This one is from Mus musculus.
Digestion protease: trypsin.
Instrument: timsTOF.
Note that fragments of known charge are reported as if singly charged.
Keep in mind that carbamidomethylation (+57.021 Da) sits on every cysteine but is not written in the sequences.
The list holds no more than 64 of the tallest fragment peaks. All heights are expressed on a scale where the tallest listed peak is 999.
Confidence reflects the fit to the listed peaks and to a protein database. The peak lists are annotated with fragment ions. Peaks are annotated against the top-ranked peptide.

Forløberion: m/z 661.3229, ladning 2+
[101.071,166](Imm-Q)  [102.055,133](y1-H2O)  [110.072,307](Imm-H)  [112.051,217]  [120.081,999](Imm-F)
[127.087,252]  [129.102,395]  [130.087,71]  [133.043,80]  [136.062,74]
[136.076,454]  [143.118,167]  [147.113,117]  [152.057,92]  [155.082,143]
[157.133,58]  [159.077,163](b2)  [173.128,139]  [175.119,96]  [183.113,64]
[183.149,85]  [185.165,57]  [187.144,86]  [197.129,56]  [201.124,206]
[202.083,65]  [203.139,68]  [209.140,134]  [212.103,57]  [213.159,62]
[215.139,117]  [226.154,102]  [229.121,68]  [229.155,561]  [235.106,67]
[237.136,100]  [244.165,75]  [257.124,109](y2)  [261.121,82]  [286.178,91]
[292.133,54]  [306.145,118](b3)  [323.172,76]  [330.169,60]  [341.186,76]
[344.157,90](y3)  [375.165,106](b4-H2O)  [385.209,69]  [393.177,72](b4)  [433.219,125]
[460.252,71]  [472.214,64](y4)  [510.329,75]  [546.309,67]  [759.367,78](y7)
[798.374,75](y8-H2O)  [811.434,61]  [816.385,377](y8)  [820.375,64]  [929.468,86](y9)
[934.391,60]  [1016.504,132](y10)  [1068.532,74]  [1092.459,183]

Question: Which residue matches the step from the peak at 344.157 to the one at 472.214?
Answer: Here the gap is 128.057, a match for glutamine (Q) with its residue mass of 128.059.

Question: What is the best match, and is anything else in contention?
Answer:
  TGFSLGSTVQSHT (prob. 99%)

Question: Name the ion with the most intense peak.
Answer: It is Imm-F at m/z 120.081: the immonium ion of phenylalanine.

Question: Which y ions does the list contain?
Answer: y2, y3, y4, y7, y8, y9 and y10.